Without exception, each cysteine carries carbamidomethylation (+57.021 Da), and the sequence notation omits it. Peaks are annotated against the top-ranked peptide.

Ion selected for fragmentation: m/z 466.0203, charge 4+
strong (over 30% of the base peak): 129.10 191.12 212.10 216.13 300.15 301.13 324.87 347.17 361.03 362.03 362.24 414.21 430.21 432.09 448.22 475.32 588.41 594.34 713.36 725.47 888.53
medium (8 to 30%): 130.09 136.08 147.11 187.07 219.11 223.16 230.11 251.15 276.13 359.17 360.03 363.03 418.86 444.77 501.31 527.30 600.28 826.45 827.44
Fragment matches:
147.11 y1
362.24 y3
475.32 y4
588.41 y5
725.47 y6
888.53 y7
444.77 y7^2
501.31 y8^2
594.34 y10^2
219.11 b2
347.17 b3
448.22 b4
129.10 y1-H2O
130.09 y1-NH3
430.21 b4-H2O
191.12 a2
187.07 int GE
212.10 int QT-H2O
216.13 int SK
223.16 int HI-CO
230.11 int QT
251.15 int HI
276.13 int FQ
300.15 int LGE
301.13 int YH
414.21 int IYH
527.30 int IYHI
136.08 immonium Y
Peptide candidates:
#1 AFQTILGEIYHIISKK (strong, 95%)
Modified residues: none | Molecular formula: C88H141N21O23 | Monoisotopic mass: 1860.0509 Da | Matched intensity: 70% | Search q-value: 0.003 | Protein: Ras-related protein RABA2c (RABA2C, Q96283) | Position in protein: 165-180 | Precursor neutral mass: 1860.052 Da | Stretches of unproven order: A1-F2, G7-E8, S14-K15

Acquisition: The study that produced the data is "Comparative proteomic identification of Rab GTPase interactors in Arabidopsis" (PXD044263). The analysed material came from Arabidopsis thaliana. Conditions of this sample: strain: Col-0; material: roots; treatment: naphthyl acetic acid; dose: 5 µM; time: 3 days after treatment (17 days growth); medium: 0.3x Murashige and Skoog, 1% sucrose, liquid; extract: anti-GFP co-immunoprecipitation of crosslinked microsomes. Proteins were proteolysed with trypsin. What were the spectra measured on? Q Exactive.